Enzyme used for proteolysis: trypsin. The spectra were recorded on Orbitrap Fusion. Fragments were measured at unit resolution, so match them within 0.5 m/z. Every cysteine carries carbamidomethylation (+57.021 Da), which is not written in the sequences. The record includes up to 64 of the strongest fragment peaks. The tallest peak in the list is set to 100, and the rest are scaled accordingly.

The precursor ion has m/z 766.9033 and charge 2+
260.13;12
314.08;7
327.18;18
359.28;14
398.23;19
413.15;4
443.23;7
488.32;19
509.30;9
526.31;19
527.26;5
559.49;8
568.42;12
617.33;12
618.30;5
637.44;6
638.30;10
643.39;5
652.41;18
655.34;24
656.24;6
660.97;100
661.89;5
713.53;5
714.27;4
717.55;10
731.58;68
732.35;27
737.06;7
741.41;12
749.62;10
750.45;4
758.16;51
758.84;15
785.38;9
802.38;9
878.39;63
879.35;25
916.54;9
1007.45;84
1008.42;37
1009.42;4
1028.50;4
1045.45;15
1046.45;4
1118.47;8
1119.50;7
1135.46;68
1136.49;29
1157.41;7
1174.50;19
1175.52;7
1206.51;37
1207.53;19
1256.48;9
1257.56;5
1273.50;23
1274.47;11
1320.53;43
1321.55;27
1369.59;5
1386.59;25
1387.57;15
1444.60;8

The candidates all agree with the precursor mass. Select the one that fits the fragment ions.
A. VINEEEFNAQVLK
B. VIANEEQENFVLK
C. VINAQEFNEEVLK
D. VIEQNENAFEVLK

C, that is, VINAQEFNEEVLK. Matched b and y fragment ions: 12 for A, 14 for B, 23 for C and 11 for D.

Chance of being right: 0.99
Matched peaks: 260.13 = y2; 359.28 = y3; 488.32 = y4; 617.33 = y5; 731.58 = y6; 878.39 = y7; 1007.45 = y8; 1135.46 = y9; 568.42 = y9^2+; 1206.51 = y10; 1320.53 = y11; 660.97 = y11^2+; 717.55 = y12^2+; 327.18 = b3; 398.23 = b4; 526.31 = b5; 655.34 = b6; 802.38 = b7; 916.54 = b8; 1045.45 = b9; 1174.50 = b10; 1273.50 = b11; 1386.59 = b12; 714.27 = y6-NH3; 1118.47 = y9-NH3; 509.30 = b5-NH3; 638.30 = b6-NH3; 785.38 = b7-NH3; 1028.50 = b9-NH3; 1157.41 = b10-NH3; 1256.48 = b11-NH3; 1369.59 = b12-NH3; 758.16 = parent-H2O^2+; 758.84 = parent-NH3^2+; 527.26 = b5 isotope; 618.30 = y5 isotope; 656.24 = b6 isotope; 879.35 = y7 isotope; 1008.42 = y8 isotope; 1046.45 = b9 isotope; 1119.50 = y9-NH3 isotope; 1136.49 = y9 isotope; 1175.52 = b10 isotope; 1207.53 = y10 isotope; 1257.56 = b11-NH3 isotope; 1274.47 = b11 isotope; 1321.55 = y11 isotope; 1387.57 = b12 isotope